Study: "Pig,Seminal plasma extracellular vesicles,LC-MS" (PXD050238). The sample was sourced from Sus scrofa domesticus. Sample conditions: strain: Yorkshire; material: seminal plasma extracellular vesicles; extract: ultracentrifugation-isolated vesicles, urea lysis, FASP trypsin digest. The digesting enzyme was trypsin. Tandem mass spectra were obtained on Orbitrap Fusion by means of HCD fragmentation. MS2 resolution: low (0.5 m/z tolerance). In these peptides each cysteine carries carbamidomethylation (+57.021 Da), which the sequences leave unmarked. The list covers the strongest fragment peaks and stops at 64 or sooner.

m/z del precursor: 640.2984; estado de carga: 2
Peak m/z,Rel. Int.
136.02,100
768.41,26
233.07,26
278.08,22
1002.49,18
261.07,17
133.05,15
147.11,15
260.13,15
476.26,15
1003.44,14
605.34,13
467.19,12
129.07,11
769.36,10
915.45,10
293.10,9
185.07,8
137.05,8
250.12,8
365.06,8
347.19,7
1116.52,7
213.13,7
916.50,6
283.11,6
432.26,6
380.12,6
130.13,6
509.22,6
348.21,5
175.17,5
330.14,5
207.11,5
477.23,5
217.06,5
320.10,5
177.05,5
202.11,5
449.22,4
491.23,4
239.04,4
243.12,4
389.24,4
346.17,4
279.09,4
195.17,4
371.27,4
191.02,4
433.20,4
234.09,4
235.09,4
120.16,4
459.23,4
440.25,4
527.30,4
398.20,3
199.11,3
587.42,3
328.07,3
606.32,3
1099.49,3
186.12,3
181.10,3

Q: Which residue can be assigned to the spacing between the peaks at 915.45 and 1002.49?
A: Measured gap 87.04 versus residue mass 87.03: a match to serine (S).

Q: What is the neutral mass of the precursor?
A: In daltons, 1278.582, from (m/z − 1.00728) × 2.

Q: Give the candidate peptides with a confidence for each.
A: YNSFYESELK (99%)

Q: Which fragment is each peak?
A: 147.11 y1 | 389.24 y3 | 476.26 y4 | 605.34 y5 | 768.41 y6 | 915.45 y7 | 1002.49 y8 | 278.08 b2 | 365.06 b3 | 129.07 y1-H2O | 243.12 y2-NH3 | 371.27 y3-H2O | 459.23 y4-NH3 | 1099.49 y9-NH3 | 261.07 b2-NH3 | 347.19 b3-H2O | 250.12 a2 | 260.13 b2-H2O or y2 | 120.16 Imm-F | 477.23 y4 isotope | 606.32 y5 isotope | 769.36 y6 isotope | 916.50 y7 isotope | 1003.44 y8 isotope